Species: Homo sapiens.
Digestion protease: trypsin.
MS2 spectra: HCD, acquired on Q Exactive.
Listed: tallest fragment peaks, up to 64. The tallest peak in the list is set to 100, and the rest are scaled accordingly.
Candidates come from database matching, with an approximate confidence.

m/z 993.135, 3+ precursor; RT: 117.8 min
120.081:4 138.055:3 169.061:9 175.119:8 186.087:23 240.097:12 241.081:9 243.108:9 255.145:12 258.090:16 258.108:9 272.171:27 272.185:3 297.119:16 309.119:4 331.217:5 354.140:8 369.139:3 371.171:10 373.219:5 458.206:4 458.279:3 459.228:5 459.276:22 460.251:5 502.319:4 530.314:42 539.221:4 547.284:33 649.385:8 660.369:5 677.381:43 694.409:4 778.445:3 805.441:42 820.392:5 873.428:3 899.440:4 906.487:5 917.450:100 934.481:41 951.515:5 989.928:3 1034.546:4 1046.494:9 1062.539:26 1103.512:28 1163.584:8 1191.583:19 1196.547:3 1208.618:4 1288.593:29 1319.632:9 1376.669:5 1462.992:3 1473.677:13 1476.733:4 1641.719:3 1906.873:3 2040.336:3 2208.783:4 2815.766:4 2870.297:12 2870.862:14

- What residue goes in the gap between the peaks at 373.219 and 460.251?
  The observed gap, 87.032, agrees with the residue mass of serine (S), 87.032.

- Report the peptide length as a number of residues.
  25 amino acid residues.

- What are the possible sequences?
  1) (+229.16)-TQAFQEQEQGQGQGQGEPC(+57.02)ISSTPR	high

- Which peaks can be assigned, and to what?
  120.081 imm. F, 175.119 y_1, 186.087 int. QG, 240.097 int. QE-H2O, 243.108 int. GQG, 255.145 y_2-NH3, 258.090 int. PC(+57.02), 258.108 int. QE, 272.171 y_2, 331.217 b_1, 373.219 y_3, 458.206 int. PC(+57.02)IS, 459.228 y_8^2, 459.276 b_2, 460.251 y_4, 502.319 a_3, 530.314 b_3, 547.284 y_5, 649.385 a_4, 660.369 y_6, 677.381 b_4, 805.441 b_5, 820.392 y_7, 899.440 y_8-H2O, 906.487 a_6, 917.450 y_8, 934.481 b_6, 1034.546 a_7, 1046.494 y_9, 1062.539 b_7, 1103.512 y_10, 1163.584 a_8, 1191.583 b_8, 1288.593 y_12, 1319.632 b_9, 1376.669 b_10, 1473.677 y_14, 1641.719 y_16-NH3

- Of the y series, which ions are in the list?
  y1, y2, y3, y4, y5, y6, y7, y8, y9, y10, y12 and y14.